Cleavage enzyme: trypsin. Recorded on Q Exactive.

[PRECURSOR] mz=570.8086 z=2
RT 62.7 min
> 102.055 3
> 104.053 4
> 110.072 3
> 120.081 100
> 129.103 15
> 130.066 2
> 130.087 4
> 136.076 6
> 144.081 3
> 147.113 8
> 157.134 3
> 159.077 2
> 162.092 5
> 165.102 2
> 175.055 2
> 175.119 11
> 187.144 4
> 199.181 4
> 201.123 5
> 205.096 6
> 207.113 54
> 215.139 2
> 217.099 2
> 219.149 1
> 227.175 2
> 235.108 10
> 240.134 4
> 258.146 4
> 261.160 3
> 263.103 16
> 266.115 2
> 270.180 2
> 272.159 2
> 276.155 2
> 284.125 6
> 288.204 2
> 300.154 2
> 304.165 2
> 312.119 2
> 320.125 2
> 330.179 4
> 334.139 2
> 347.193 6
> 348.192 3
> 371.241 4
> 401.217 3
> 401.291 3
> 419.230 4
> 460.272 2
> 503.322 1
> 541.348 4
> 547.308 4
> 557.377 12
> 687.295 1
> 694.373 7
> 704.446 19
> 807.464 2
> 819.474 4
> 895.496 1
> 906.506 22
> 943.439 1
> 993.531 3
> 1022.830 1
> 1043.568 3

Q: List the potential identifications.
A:
1) SFSDFGVLIR, 98%

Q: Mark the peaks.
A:
  120.081 immonium F
  207.113 a2
  906.506 y8
  704.446 y6
  263.103 internal DF
  557.377 y5
  175.119 y1
  235.108 b2
  205.096 internal FG
  819.474 y7
  199.181 internal LI-CO
  401.291 y3
  217.099 b2-H2O
  270.180 internal GVL
  288.204 y2
  227.175 internal LI
  320.125 internal DFG
  304.165 internal FGV

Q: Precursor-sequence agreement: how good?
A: Compared with the calculated m/z (570.8060), the error amounts to +4.5 ppm.

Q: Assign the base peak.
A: m/z: 120.081 | Ion: immonium F | Description: the immonium ion of phenylalanine

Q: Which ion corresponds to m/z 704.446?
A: m/z 704.446 is labelled y6, which refers to the last 6 residues (FGVLIR), charge 1+.